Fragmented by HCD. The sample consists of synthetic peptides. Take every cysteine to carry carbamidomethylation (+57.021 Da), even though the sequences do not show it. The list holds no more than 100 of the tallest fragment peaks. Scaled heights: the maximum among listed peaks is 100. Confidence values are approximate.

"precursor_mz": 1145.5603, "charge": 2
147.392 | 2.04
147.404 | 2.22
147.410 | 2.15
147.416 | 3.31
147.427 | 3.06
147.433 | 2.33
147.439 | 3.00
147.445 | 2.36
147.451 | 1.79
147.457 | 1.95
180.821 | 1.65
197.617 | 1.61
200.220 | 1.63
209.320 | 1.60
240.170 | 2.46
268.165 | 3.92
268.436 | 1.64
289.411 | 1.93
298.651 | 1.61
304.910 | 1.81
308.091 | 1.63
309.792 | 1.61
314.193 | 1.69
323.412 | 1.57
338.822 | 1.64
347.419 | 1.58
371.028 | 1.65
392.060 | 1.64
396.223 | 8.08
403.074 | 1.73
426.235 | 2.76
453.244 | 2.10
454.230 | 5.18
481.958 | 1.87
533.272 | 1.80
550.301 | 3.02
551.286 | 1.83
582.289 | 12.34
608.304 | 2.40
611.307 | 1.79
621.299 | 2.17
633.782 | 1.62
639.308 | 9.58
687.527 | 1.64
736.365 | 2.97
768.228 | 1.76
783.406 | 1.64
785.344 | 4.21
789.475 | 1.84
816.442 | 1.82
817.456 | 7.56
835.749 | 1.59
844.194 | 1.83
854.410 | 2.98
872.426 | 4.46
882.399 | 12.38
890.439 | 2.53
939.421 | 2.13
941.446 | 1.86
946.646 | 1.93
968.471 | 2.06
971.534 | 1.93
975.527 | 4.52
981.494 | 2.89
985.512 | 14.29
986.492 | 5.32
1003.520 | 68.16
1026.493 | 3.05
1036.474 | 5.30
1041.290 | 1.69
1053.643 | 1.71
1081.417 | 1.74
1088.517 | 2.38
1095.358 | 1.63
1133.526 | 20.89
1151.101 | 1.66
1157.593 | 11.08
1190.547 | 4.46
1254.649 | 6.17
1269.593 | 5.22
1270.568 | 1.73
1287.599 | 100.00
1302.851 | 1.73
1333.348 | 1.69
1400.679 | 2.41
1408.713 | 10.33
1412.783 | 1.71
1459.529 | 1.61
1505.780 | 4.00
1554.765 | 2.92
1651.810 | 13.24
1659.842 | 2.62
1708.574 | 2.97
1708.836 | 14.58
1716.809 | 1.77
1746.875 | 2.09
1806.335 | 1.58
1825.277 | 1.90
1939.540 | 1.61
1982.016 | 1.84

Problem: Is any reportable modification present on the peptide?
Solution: Nope.

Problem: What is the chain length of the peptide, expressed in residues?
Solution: Residues: 24.

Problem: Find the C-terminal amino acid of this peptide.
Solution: Y = tyrosine.

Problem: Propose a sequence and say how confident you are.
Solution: GEPGIQGPPGLPGPPGPPGSQSFY (99%)

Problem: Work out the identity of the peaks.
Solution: 268.165 = PGI internal, 396.223 = PGIQ internal, 426.235 = a5, 453.244 = PGIQG internal, 454.230 = b5, 550.301 = PGIQGP internal, 582.289 = b6, 621.299 = b7-18, 639.308 = b7, 736.365 = b8, 785.344 = y7, 872.426 = b10-18, 882.399 = y8, 890.439 = b10, 939.421 = y9, 975.527 = a11, 985.512 = b11-18, 986.492 = b11-17, 1003.520 = b11, 1036.474 = y10, 1133.526 = y11, 1157.593 = b13, 1190.547 = y12, 1254.649 = b14, 1269.593 = y13-18, 1270.568 = y13-17, 1287.599 = y13, 1400.679 = y14, 1408.713 = b16, 1505.780 = b17, 1554.765 = y16, 1651.810 = y17, 1659.842 = b19, 1708.836 = y18, 1746.875 = b20

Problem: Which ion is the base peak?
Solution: At m/z 1287.599: y13, corresponding to the last 13 residues (PGPPGPPGSQSFY), charge 1+.

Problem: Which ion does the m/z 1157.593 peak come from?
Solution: The peak at m/z 1157.593 is the ion b13, which here means the first 13 residues (GEPGIQGPPGLPG), charge 1+.

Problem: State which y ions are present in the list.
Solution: y7, y8, y9, y10, y11, y12, y13, y14, y16, y17 and y18.